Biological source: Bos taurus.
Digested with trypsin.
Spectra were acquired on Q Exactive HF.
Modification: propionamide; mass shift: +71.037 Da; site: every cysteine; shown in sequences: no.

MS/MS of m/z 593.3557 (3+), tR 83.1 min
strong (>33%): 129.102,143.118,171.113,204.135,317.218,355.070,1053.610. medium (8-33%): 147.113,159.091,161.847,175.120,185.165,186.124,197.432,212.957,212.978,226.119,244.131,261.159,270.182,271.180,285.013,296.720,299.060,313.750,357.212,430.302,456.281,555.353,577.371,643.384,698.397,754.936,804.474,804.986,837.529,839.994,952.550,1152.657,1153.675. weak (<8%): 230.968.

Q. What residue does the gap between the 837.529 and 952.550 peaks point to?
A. The observed gap, 115.021, agrees with the residue mass of aspartate (D), 115.027.

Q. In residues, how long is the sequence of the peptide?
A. Its length is 16 residues.

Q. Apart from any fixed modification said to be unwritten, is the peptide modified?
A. None.

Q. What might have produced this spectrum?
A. VAVLDKVTDFLFLLGK, 99%

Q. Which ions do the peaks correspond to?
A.
- y1, 147.113
- y2, 204.135
- y3, 317.218
- y4, 430.302
- y5, 577.371
- y7, 837.529
- y8, 952.550
- y9, 1053.610
- y10, 1152.657
- y12^2, 698.397
- y13^2, 754.936
- y14^2, 804.474
- y15^2, 839.994
- b2, 171.113
- b3, 270.182
- y1-18, 129.102
- y2-18, 186.124
- a2, 143.118
- int DK, 244.131
- int FL, 261.159
- int LDK, 357.212
- int VLDK, 456.281

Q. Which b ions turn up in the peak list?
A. b2 and b3.

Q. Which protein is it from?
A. Choline transporter-like protein 2 (SLC44A2, A5D7H3), residues 591 to 606.